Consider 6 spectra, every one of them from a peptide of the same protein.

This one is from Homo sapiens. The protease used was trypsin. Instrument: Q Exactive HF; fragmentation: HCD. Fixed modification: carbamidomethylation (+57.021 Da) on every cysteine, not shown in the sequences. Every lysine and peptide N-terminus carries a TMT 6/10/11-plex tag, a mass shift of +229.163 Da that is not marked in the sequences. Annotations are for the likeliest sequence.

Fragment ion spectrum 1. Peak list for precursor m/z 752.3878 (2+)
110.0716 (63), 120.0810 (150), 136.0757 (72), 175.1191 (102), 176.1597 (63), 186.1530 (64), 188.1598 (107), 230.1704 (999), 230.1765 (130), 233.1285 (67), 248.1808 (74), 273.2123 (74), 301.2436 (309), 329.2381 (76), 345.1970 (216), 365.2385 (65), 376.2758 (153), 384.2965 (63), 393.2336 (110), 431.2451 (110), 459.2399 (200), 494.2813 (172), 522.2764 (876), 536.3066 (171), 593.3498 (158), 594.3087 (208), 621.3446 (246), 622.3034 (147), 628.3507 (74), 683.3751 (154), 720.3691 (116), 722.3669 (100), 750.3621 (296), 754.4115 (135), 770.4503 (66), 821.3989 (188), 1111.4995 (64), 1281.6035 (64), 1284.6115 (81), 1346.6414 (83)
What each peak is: 376.2758 y1+ +K, 536.3066 y2+ +C, 683.3751 y3+ +F, 754.4115 y4+ +A, 345.1970 b1+ +D, 459.2399 b2+ +N, 622.3034 b3+ +Y, 750.3621 b4+ +Q, 821.3989 b5+ +A, 431.2451 a2+, 594.3087 a3+, 722.3669 a4+, 120.0810 Imm-F, 136.0757 Imm-Y, 230.1704 whole tag
Sequences that fit:
  DNYQAFCK: secure

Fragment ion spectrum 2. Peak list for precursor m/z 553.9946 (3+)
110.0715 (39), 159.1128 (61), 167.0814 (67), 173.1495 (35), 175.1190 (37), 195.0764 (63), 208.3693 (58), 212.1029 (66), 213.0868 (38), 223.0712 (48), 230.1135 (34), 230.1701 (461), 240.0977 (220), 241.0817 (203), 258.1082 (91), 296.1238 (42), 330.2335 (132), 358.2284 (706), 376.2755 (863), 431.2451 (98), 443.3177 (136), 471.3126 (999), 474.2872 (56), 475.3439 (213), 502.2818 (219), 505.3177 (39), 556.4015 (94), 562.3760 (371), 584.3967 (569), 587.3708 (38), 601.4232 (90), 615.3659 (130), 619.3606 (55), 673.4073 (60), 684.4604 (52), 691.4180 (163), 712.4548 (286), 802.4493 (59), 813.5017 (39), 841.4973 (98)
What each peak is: 376.2755 y1+ +K, 475.3439 y2+ +V, 562.3760 y3+ +S, 691.4180 y4+ +E, 358.2284 b1+ +Q, 471.3126 b2+ +L, 584.3967 b3+ +L, 712.4548 b4+ +Q, 841.4973 b5+ +E, 673.4073 y4-H2O+, 802.4493 y5-NH3+, 330.2335 a1+, 443.3177 a2+, 556.4015 a3+, 684.4604 a4+, 813.5017 a5+, 230.1135 int(QE-CO), 240.0977 int(QE-H2O), 258.1082 int(QE), 230.1701 whole tag
Sequences that fit:
  QLLQEQESVK: secure

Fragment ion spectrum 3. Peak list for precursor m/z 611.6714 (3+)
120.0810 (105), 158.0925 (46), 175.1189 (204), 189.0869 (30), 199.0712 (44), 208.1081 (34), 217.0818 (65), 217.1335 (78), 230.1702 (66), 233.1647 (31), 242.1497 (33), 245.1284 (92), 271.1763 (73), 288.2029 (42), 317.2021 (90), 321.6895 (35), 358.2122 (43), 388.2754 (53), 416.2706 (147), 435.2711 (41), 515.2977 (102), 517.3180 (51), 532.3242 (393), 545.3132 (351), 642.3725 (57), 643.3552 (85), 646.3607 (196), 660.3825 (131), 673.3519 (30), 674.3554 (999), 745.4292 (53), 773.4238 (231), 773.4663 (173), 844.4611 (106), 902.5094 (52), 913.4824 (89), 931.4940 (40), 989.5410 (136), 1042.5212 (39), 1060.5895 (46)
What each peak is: 175.1189 y1+ +R, 288.2029 y2+ +L, 435.2711 y3+ +F, 532.3242 y4+ +P, 660.3825 y5+ +Q, 773.4663 y6+ +I, 902.5094 y7+ +E, 989.5410 y8+ +S, 317.2021 b1+ +S, 416.2706 b2+ +V, 545.3132 b3+ +E, 674.3554 b4+ +E, 773.4238 b5+ +V, 844.4611 b6+ +A, 931.4940 b7+ +S, 158.0925 y1-NH3+, 271.1763 y2-NH3+, 515.2977 y4-NH3+, 643.3552 y5-NH3+, 913.4824 b7-H2O+, 1042.5212 b8-H2O+, 388.2754 a2+, 517.3180 a3+, 646.3607 a4+, 745.4292 a5+, 189.0869 int(SE-CO), 199.0712 int(SE-H2O), 217.0818 int(SE), 217.1335 int(PF-CO), 242.1497 int(IQ), 245.1284 int(PF), 358.2122 int(PFL), 120.0810 Imm-F, 230.1702 whole tag
Sequences that fit:
  SVEEVASEIQPFLR: secure

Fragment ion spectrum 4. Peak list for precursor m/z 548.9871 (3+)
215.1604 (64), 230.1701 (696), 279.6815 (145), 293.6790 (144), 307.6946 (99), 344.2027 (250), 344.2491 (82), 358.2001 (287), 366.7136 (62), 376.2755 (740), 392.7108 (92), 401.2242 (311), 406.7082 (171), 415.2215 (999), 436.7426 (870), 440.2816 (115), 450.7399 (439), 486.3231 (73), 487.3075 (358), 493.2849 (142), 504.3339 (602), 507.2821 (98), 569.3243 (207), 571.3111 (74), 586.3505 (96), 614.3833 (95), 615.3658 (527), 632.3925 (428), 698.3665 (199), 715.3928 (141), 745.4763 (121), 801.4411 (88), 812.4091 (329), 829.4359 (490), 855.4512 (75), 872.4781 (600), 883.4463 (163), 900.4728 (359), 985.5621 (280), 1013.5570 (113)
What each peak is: 376.2755 y1+ +K, 504.3339 y2+ +Q, 632.3925 y3+ +Q, 745.4763 y4+ +L, 586.3505 b3+ +RAE, 293.6790 b3++, 715.3928 b4+ +E, 358.2001 b4++, 829.4359 b5+ +N, 415.2215 b5++, 900.4728 b6+ +A, 450.7399 b6++, 1013.5570 b7+ +L, 507.2821 b7++, 571.3111 b8++ +Q, 486.3231 y2-H2O+, 487.3075 y2-NH3+, 614.3833 y3-H2O+, 615.3658 y3-NH3+, 440.2816 b2-NH3+, 569.3243 b3-NH3+, 698.3665 b4-NH3+, 812.4091 b5-NH3+, 406.7082 b5-NH3++, 883.4463 b6-NH3+, 801.4411 a5+, 872.4781 a6+, 985.5621 a7+, 230.1701 whole tag
Sequences that fit:
  RAEENALQQK: secure

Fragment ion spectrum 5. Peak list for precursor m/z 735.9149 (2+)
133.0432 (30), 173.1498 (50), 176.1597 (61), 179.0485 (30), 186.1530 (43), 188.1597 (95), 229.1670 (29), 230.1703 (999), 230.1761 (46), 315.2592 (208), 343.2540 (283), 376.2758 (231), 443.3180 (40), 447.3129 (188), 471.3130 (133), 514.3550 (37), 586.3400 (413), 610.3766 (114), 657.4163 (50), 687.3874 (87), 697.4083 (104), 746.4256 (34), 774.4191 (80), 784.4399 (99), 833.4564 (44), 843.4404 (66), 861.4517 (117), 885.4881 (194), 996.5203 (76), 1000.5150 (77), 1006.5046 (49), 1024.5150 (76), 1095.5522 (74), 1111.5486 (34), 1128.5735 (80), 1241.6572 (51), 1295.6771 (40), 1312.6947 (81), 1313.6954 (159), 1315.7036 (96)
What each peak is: 376.2758 y1+ +K, 447.3129 y2+ +A, 610.3766 y3+ +Y, 697.4083 y4+ +S, 784.4399 y5+ +S, 885.4881 y6+ +T, 1000.5150 y7+ +D, 1128.5735 y8+ +Q, 343.2540 b1+ +L, 471.3130 b2+ +Q, 586.3400 b3+ +D, 687.3874 b4+ +T, 774.4191 b5+ +S, 861.4517 b6+ +S, 1024.5150 b7+ +Y, 1095.5522 b8+ +A, 1111.5486 y8-NH3+, 843.4404 b6-H2O+, 1006.5046 b7-H2O+, 315.2592 a1+, 443.3180 a2+, 746.4256 a5+, 833.4564 a6+, 996.5203 a7+, 230.1703 whole tag
Sequences that fit:
  LQDTSSYAK: secure

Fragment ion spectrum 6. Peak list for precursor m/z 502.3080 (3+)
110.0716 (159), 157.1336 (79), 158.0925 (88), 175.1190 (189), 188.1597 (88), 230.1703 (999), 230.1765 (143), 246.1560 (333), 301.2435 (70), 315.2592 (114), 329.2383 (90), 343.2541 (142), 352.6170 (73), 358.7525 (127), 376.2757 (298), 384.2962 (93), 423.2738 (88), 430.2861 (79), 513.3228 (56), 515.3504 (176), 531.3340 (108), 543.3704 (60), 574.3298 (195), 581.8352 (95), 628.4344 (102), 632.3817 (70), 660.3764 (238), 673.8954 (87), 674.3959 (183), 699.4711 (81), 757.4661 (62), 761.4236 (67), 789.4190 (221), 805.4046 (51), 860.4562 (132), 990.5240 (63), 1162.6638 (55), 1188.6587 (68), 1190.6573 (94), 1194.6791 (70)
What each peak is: 376.2757 y1+ +K, 358.7525 y4++ +AIR, 423.2738 y5++ +E, 1162.6638 y8+ +STE, 581.8352 y8++, 343.2541 b1+ +I, 430.2861 b2+ +S, 531.3340 b3+ +T, 660.3764 b4+ +E, 789.4190 b5+ +E, 860.4562 b6+ +A, 515.3504 y2-NH3+, 628.4344 y3-NH3+, 699.4711 y4-NH3+, 513.3228 b3-H2O+, 315.2592 a1+, 632.3817 a4+, 761.4236 a5+, 230.1703 whole tag
Sequences that fit:
  ISTEEAIRK: secure

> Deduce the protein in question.
Desmoplakin (DSP, P15924).